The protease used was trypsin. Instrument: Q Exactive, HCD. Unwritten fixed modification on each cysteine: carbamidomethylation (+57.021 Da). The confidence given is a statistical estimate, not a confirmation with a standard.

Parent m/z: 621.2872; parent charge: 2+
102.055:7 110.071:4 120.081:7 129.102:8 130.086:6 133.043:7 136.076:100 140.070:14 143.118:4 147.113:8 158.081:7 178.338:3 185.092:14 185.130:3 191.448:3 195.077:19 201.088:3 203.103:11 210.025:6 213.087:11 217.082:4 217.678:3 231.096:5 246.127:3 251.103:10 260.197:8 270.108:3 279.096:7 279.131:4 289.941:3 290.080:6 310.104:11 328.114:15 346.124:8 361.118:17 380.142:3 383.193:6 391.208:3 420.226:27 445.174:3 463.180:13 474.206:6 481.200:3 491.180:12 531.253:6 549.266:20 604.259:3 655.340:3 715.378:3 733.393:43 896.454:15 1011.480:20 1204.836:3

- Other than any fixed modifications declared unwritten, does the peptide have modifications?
  No modifications to list.

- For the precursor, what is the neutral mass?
  Subtract 1.00728 from the m/z and multiply the result by 2: 1240.560 Da.

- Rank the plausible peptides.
  ETDYLAECLK
Confidence: firm, 99%

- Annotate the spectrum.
  147.113 y(1), 260.197 y(2), 420.226 y(3), 549.266 y(4), 733.393 y(6), 896.454 y(7), 1011.480 y(8), 231.096 b(2), 346.124 b(3), 129.102 y(1)-H2O, 130.086 y(1)-NH3, 531.253 y(4)-H2O, 715.378 y(6)-H2O, 213.087 b(2)-H2O, 328.114 b(3)-H2O, 491.180 b(4)-H2O, 604.259 b(5)-H2O, 102.055 a(1), 203.103 a(2), 185.130 internal-LA, 201.088 internal-AE, 217.082 internal-TD, 251.103 internal-DY-CO, 279.096 internal-DY, 290.080 internal-EC, 361.118 internal-AEC, 380.142 internal-TDY, 133.043 C(cam) immonium, 136.076 Y immonium

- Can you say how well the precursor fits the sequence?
  m/z (calc) = 621.2896; error = -3.8 ppm.